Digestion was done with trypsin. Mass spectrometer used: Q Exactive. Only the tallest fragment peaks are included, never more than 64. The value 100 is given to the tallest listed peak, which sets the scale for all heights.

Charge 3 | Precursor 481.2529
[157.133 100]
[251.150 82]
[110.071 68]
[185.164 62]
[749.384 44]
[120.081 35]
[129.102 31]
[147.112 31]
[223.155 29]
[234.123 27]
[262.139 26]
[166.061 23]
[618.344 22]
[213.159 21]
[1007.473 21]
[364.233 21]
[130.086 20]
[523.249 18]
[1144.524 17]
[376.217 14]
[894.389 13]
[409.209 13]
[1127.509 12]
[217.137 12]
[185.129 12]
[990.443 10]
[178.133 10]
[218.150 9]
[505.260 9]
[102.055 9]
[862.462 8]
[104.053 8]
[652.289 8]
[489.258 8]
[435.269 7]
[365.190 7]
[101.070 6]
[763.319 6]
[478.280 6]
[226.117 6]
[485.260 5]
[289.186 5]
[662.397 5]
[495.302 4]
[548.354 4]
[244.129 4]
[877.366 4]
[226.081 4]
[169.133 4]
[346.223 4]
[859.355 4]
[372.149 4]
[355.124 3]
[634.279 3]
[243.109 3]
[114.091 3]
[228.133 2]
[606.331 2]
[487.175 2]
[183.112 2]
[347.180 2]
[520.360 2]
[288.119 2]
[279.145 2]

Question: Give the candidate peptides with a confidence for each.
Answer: AILHLNQENFDK
Reliability: 0.99

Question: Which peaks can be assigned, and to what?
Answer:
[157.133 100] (a2)
[251.150 82] (internal-LH)
[110.071 68] (immonium H)
[185.164 62] (n/a)
[749.384 44] (n/a)
[120.081 35] (immonium F)
[129.102 31] (y1-H2O)
[147.112 31] (y1)
[223.155 29] (internal-LH-CO)
[234.123 27] (n/a)
[262.139 26] (y2)
[166.061 23] (n/a)
[618.344 22] (n/a)
[213.159 21] (n/a)
[1007.473 21] (y8)
[364.233 21] (internal-ILH)
[130.086 20] (y1-NH3)
[523.249 18] (y4)
[1144.524 17] (y9)
[376.217 14] (n/a)
[894.389 13] (y7)
[409.209 13] (y3)
[1127.509 12] (y9-NH3)
[217.137 12] (n/a)
[185.129 12] (b2)
[990.443 10] (y8-NH3)
[178.133 10] (n/a)
[218.150 9] (n/a)
[505.260 9] (n/a)
[102.055 9] (immonium E)
[862.462 8] (n/a)
[104.053 8] (n/a)
[652.289 8] (y5)
[489.258 8] (n/a)
[435.269 7] (b4)
[365.190 7] (internal-HLN)
[101.070 6] (immonium Q)
[763.319 6] (y6-NH3)
[478.280 6] (n/a)
[226.117 6] (n/a)
[485.260 5] (n/a)
[289.186 5] (n/a)
[662.397 5] (b6)
[495.302 4] (n/a)
[548.354 4] (b5)
[244.129 4] (y2-H2O)
[877.366 4] (y7-NH3)
[226.081 4] (n/a)
[169.133 4] (n/a)
[346.223 4] (n/a)
[859.355 4] (n/a)
[372.149 4] (internal-NQE)
[355.124 3] (n/a)
[634.279 3] (y5-H2O)
[243.109 3] (internal-NQ)
[114.091 3] (n/a)
[228.133 2] (internal-LN)
[606.331 2] (n/a)
[487.175 2] (n/a)
[183.112 2] (n/a)
[347.180 2] (n/a)
[520.360 2] (a5)
[288.119 2] (n/a)
[279.145 2] (n/a)

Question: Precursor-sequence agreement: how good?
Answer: The calculated m/z comes out at 481.2527, for an error of +0.5 ppm.

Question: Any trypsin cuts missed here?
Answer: Missed cleavages: none.

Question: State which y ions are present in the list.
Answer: y1, y2, y3, y4, y5, y7, y8 and y9.